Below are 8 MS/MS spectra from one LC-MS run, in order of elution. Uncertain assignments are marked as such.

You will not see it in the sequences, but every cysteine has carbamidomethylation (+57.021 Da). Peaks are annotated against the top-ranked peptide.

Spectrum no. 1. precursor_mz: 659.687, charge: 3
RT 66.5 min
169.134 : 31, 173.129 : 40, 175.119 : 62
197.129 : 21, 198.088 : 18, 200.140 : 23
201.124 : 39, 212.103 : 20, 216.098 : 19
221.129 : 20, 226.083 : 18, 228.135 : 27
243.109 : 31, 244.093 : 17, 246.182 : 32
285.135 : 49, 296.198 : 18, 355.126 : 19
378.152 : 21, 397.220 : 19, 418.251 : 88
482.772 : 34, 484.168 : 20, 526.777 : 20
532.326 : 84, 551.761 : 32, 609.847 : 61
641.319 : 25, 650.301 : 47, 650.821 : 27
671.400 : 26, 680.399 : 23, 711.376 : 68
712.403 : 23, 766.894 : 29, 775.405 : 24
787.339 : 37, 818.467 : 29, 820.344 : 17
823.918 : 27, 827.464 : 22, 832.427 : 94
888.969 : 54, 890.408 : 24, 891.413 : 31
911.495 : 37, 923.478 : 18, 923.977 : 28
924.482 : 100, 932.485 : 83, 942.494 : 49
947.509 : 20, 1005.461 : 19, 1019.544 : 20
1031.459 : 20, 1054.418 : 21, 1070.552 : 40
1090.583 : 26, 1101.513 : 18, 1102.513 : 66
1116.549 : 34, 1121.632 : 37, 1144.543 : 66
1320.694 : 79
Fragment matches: {"712.403": "y6", "924.482": "y8 +PD", "1320.694": "y12", "711.376": "y13^2+ +T", "775.405": "y14^2+ +Q", "832.427": "y15^2+ +N", "888.969": "y16^2+ +I", "932.485": "y17^2+ +S", "201.124": "b2 +IS", "766.894": "y14-17^2+", "823.918": "y15-17^2+", "923.478": "y17-18^2+", "923.977": "y17-17^2+", "296.198": "b3-18", "173.129": "a2", "397.220": "int. PGNK"}
Best hit: ISINQTPGNKPDFGFTIK
Assignment confidence: 90%
PTMs: none

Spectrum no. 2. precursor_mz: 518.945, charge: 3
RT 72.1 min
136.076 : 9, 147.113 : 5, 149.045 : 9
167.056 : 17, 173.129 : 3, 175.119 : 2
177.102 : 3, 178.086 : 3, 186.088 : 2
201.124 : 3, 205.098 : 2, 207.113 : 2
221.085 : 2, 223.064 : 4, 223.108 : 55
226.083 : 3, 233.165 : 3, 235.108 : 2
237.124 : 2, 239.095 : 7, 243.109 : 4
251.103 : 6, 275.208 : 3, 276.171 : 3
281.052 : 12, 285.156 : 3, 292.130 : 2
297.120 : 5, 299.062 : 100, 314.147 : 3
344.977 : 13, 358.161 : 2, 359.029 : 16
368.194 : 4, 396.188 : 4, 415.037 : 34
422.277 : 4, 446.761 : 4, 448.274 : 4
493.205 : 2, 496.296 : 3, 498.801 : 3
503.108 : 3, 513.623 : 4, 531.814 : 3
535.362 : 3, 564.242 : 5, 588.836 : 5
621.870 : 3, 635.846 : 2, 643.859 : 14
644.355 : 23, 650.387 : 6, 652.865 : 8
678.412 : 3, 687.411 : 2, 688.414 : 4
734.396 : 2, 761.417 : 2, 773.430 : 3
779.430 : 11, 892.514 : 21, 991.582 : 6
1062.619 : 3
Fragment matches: {"147.113": "y1 +K", "275.208": "y2 +K", "422.277": "y3 +F", "535.362": "y4 +I", "650.387": "y5 +D", "779.430": "y6 +E", "892.514": "y7 +L", "446.761": "y7^2+", "991.582": "y8 +V", "496.296": "y8^2+", "1062.619": "y9 +A", "531.814": "y9^2+", "588.836": "y10^2+ +N", "652.865": "y11^2+ +Q", "734.396": "y12^2+ +Y", "251.103": "b2 +SY", "493.205": "b4 +QN", "564.242": "b5 +A", "761.417": "y6-18", "643.859": "y11-18^2+", "644.355": "y11-17^2+", "223.108": "a2", "285.156": "int. NAV", "314.147": "int. QNA", "358.161": "int. LED", "136.076": "immonium Y"}
Best hit: SYQNAVLEDIFKK
Assignment confidence: 99%
PTMs: none

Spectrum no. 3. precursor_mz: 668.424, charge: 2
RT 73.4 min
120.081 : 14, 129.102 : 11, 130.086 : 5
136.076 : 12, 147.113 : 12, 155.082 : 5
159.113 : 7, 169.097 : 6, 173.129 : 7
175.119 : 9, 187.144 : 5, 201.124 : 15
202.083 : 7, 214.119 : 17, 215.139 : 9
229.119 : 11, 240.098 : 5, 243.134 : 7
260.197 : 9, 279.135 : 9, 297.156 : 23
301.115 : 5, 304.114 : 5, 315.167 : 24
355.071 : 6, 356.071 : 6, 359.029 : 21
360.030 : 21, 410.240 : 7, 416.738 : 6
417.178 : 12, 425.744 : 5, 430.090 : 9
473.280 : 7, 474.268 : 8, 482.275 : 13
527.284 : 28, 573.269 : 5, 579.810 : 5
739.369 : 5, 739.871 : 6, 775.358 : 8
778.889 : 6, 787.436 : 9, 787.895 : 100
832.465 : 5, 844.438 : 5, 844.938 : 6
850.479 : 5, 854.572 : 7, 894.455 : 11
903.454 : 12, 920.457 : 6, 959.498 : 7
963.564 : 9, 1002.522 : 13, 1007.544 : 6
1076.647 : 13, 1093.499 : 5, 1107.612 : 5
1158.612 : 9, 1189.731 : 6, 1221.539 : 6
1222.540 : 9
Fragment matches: {"147.113": "y1 +K", "260.197": "y2 +I", "854.572": "y8", "482.275": "b4", "850.479": "b8", "425.744": "b8^2+", "963.564": "b9 +L", "1076.647": "b10 +L", "1189.731": "b11 +I", "129.102": "y1-18", "130.086": "y1-17", "832.465": "b8-18", "416.738": "b8-18^2+", "473.280": "b9-18^2+"}
Best hit: RPIDPALSLLIK
Assignment confidence: 90%
PTMs: none
Probably mixed in: VNTIPGFDGVVKDADEAVR (3+), giving y1 175.119, b2 214.119, b3 315.167, y4 474.268, y7 775.358, y8 903.454, y9 1002.522, y11 1158.612

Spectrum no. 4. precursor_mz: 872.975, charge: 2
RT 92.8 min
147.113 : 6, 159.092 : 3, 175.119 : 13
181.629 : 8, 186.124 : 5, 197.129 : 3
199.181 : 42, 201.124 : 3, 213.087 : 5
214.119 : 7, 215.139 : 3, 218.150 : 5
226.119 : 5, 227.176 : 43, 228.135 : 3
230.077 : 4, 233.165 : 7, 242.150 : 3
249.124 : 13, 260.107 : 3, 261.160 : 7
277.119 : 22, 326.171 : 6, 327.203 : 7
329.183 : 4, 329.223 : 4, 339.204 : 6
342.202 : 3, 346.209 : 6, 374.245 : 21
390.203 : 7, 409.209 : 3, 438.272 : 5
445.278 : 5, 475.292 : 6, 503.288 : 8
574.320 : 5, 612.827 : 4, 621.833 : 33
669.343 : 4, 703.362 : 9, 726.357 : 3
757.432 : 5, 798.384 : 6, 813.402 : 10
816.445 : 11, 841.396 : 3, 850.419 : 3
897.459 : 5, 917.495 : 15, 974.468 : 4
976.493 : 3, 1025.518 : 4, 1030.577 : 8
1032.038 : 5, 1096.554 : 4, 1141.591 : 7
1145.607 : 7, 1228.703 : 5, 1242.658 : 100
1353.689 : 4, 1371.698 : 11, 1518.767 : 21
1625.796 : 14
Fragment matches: {"147.113": "y1 +K", "218.150": "y2 +A", "346.209": "y3 +Q", "445.278": "y4 +V", "574.320": "y5 +E", "703.362": "y6 +E", "816.445": "y7 +L", "917.495": "y8 +T", "1030.577": "y9 +L", "1145.607": "y10 +D", "1242.658": "y11 +P", "621.833": "y11^2+", "1371.698": "y12 +E", "1518.767": "y13 +F", "227.176": "b2 +LI", "374.245": "b3 +F", "503.288": "b4 +E", "201.124": "y2-17", "329.183": "y3-17", "612.827": "y11-18^2+", "1353.689": "y12-18", "199.181": "a2", "475.292": "a4", "197.129": "int. LT-18", "213.087": "int. PD", "215.139": "int. LT", "228.135": "int. VQ", "233.165": "int. IF-28", "249.124": "int. FE-28", "261.160": "int. IF", "277.119": "int. FE", "326.171": "int. PDL", "390.203": "int. IFE", "669.343": "int. PDLTLE"}
Best hit: LIFEPDLTLEEVQAK
Assignment confidence: 99%
PTMs: none

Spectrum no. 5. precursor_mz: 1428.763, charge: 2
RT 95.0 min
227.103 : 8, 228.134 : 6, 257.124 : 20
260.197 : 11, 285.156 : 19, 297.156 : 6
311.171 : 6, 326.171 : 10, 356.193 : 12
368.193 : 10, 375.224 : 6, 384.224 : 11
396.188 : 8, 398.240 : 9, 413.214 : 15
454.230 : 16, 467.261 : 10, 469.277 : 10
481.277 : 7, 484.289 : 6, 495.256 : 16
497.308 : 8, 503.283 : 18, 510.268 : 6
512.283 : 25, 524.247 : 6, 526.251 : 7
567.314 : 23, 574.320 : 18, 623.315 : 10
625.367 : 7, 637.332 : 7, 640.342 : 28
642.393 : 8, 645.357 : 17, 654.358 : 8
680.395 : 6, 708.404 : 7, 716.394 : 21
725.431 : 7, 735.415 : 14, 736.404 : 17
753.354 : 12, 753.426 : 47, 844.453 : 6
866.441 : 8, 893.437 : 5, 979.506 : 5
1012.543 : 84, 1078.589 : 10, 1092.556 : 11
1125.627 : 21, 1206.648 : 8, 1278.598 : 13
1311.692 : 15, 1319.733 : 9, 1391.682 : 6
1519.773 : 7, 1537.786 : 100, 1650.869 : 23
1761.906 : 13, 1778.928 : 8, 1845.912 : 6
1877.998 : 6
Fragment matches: {"260.197": "y2 +LK", "375.224": "y3 +D", "503.283": "y5 +GA", "574.320": "y6 +A", "645.357": "y7 +A", "716.394": "y8 +A", "844.453": "y9 +Q", "1012.543": "y11 +PA", "1125.627": "y12 +L", "1311.692": "y14 +GE", "1537.786": "y16 +PE", "1650.869": "y17 +L", "1778.928": "y18 +Q", "1877.998": "y19 +V", "257.124": "b3 +AGQ", "356.193": "b4 +V", "413.214": "b5 +G", "512.283": "b6 +V", "640.342": "b7 +Q", "753.426": "b8 +L", "1078.589": "b11 +PEV", "1206.648": "b12 +Q", "1319.733": "b13 +L", "1519.773": "y16-18", "1761.906": "y18-17", "396.188": "b5-17", "495.256": "b6-17", "623.315": "b7-17", "735.415": "b8-18", "736.404": "b8-17", "484.289": "a6", "725.431": "a8", "227.103": "int. PE", "228.134": "int. QV", "285.156": "int. GQV", "297.156": "int. PAQ", "326.171": "int. PEV", "368.193": "int. PAQA", "384.224": "int. QVGV", "398.240": "int. GVQL", "454.230": "int. PEVQ", "510.268": "int. PAQAAA", "526.251": "int. PEGEL", "567.314": "int. PEVQL"}
Best hit: AGQVGVQLPEVQLPEGELPAQAAAGADLK
Assignment confidence: 99%
PTMs: none

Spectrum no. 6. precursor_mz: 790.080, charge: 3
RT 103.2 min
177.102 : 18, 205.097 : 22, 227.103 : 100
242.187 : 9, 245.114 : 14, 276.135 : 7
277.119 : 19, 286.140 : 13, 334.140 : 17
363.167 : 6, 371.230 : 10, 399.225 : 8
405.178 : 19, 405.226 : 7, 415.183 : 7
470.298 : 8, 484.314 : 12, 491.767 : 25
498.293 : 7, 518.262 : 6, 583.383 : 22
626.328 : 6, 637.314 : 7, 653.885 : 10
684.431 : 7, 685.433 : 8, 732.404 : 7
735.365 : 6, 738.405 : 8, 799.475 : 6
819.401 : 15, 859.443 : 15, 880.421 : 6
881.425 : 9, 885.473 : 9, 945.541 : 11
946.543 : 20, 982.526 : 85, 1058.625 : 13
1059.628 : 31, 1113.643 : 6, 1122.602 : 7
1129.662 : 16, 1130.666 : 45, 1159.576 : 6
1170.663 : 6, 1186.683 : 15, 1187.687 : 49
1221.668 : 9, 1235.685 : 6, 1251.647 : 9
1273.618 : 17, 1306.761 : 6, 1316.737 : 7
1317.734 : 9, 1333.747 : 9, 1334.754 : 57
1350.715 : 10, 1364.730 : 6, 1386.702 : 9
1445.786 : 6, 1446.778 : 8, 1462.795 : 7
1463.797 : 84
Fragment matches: {"738.405": "y6", "885.473": "y7 +F", "982.526": "y8 +P", "491.767": "y8^2+", "286.140": "b3 +DGI", "415.183": "b4 +E", "819.401": "b8", "1159.576": "b12", "1273.618": "b13 +N", "637.314": "b13^2+", "1386.702": "b14 +I"}
Best hit: DGIEPGHIPGSVNIPFTEFLTK
Assignment confidence: 90%
PTMs: none
Probably mixed in: LKEIVTNFLAGFEP (2+), giving b2 242.187, y2 245.114, b3 371.230, b4 484.314, b5 583.383, b6 684.431, b8 945.541, b9 1058.625, b10 1129.662, b11 1186.683, b12 1333.747, b13 1462.795

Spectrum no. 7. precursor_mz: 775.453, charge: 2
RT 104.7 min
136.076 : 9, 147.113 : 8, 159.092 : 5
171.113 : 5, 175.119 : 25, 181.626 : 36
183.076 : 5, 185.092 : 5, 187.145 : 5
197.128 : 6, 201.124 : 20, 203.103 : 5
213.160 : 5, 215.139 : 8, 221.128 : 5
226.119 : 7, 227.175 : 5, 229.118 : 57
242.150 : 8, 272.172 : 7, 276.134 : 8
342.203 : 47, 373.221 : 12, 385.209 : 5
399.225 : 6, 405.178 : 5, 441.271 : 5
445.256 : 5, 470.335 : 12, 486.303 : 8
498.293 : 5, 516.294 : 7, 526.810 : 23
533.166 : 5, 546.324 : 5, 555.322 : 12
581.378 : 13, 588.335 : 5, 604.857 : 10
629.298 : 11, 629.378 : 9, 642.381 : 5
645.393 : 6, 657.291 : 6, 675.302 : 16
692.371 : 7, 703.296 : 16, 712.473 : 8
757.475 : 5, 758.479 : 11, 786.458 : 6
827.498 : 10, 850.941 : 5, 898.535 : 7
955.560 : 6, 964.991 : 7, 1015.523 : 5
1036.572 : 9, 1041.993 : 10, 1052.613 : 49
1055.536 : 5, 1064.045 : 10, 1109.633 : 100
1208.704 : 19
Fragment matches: {"175.119": "y1 +R", "272.172": "y2 +P", "373.221": "y3 +T", "486.303": "y4 +L", "712.473": "y6 +LL", "827.498": "y7 +D", "898.535": "y8 +A", "955.560": "y9 +G", "1052.613": "y10 +P", "526.810": "y10^2+", "1109.633": "y11 +G", "555.322": "y11^2+", "1208.704": "y12 +V", "604.857": "y12^2+", "229.118": "b2 +DL", "342.203": "b3 +L", "441.271": "b4 +V", "498.293": "b5 +G", "581.378": "y5-18", "201.124": "a2", "187.145": "int. LT-28", "197.128": "int. LT-18", "213.160": "int. LV", "215.139": "int. LT", "226.119": "int. PGA", "227.175": "int. LL"}
Best hit: DLLVGPGADLLLTPR
Assignment confidence: 99%
PTMs: none

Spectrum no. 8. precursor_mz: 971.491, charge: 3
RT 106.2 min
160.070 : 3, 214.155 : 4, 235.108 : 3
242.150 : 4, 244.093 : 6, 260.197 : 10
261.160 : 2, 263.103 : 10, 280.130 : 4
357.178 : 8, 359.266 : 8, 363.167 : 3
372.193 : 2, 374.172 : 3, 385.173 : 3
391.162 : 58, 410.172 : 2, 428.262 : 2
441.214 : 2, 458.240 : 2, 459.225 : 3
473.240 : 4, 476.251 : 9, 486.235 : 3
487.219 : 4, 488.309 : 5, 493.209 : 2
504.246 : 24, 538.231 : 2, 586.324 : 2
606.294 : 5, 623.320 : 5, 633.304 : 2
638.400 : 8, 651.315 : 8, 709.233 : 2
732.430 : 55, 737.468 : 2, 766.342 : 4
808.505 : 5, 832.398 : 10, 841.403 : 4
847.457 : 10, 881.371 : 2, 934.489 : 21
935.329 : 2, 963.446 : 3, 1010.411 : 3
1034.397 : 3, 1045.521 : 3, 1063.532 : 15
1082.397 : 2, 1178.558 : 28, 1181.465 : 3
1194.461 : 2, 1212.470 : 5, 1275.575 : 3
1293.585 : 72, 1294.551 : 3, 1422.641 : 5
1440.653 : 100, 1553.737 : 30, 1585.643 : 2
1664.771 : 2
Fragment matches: {"428.262": "y4", "638.400": "y6 +PL", "737.468": "y7 +V", "808.505": "y8 +A"}
Best hit: MTEFGNLALIDQDAGEENGVAVPLPGVR
Assignment confidence: 60%
Lower-ranked matches: another sequence or form (40%)

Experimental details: The sample under study is from Cricetulus griseus. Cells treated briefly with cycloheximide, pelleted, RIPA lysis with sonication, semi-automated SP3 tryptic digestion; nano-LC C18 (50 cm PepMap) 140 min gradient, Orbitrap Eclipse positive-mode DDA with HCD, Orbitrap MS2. Sample conditions: strain: CHO-K1GS (non-antibody producing); material: cell pellet; medium: CD FortiCHO with 4 mM L-glutamine; treatment: cycloheximide before harvest; dose: 100 µg/ml for 5 min; time: 96 h (exponential phase). Protease: trypsin. The fragmentation method was HCD, and the measurements were made on Orbitrap Eclipse.